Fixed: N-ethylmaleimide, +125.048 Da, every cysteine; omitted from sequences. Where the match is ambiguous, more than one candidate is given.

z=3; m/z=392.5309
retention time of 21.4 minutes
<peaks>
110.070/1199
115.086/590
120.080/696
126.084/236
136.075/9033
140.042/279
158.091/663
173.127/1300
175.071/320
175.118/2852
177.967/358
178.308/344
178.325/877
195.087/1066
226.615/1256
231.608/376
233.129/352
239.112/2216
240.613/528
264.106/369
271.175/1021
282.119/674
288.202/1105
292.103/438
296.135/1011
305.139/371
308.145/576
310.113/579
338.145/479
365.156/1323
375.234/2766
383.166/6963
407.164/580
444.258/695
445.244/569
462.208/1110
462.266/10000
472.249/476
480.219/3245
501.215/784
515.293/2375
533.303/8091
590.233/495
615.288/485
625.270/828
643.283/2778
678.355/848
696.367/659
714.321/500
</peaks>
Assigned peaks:
175.12 → y1
288.20 → y2
375.23 → y3
462.27 → y4
533.30 → y5
696.37 → y6
239.11 → b2
296.14 → b3
383.17 → b4
480.22 → b5
240.61 → b5(2+)
643.28 → b6
714.32 → b7
158.09 → y1-NH3
271.18 → y2-NH3
444.26 → y4-H2O
445.24 → y4-NH3
515.29 → y5-H2O
678.36 → y6-H2O
365.16 → b4-H2O
462.21 → b5-H2O
231.61 → b5-H2O(2+)
625.27 → b6-H2O
615.29 → a6
175.07 → SS internal
195.09 → HG internal
264.11 → HGS-H2O internal
282.12 → HGS internal
110.07 → immonium H
136.08 → immonium Y
Peptide call: THGSPYASSLR [near certain]
Modified residues: none; Monoisotopic mass: 1174.5731 Da; Error: -1.9 ppm; Matched intensity: 86%; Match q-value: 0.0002

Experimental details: The study's record names Yarrowia lipolytica and Rhodotorula toruloides. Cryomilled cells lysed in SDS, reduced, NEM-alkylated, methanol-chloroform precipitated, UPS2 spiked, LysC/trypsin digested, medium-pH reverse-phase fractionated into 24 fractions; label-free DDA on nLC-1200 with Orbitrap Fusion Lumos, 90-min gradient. Sample conditions: strain: IFO0880; material: cells; method: label-free data-dependent acquisition, Orbitrap Fusion Lumos. Proteins were subjected to digestion with trypsin. MS2 fragmentation method: HCD.